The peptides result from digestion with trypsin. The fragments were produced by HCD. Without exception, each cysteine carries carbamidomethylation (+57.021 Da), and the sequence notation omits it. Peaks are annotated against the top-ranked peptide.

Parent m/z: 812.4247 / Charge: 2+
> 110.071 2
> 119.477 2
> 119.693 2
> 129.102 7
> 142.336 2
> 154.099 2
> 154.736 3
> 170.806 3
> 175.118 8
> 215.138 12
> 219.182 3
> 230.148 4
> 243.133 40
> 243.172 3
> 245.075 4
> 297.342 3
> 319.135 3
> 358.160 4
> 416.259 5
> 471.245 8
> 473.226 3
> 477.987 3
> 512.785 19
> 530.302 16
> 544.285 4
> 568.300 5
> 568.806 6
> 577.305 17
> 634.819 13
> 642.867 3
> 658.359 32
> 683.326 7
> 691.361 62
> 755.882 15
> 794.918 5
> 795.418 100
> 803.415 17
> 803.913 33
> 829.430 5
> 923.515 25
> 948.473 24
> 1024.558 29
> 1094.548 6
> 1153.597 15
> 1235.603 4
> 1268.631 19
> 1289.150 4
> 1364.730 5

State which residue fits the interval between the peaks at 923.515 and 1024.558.
Subtraction gives 101.043, which matches the residue mass of threonine (T) (101.048).

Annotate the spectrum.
{"110.071": "Imm-H", "175.118": "y1", "215.138": "a2", "230.148": "int. TK", "243.133": "b2", "245.075": "int. DE", "358.160": "int. ELD", "416.259": "y3", "471.245": "b4", "512.785": "y8^2", "530.302": "y4", "568.300": "y9-H2O^2", "568.806": "y9-H2O^2 13C", "577.305": "y9^2", "634.819": "y10^2", "658.359": "y5", "683.326": "b6-H2O", "691.361": "y11^2", "755.882": "y12^2", "795.418": "y6", "803.415": "p-H2O^2", "803.913": "p-NH3^2", "829.430": "b7", "923.515": "y7", "948.473": "b8-H2O", "1024.558": "y8", "1094.548": "b9", "1153.597": "y9", "1268.631": "y10"}

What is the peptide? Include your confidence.
LELDETKHQNQLR 99%

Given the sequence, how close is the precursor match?
Calc. m/z 812.4261, error -1.7 ppm.

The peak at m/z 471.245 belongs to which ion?
m/z 471.245: b4, the first 4 residues (LELD), charge 1+.

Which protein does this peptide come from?
POTE ankyrin domain family member B2 (POTEB2, H3BUK9), residues 501 to 513; it is shared, with other genes numbering 3.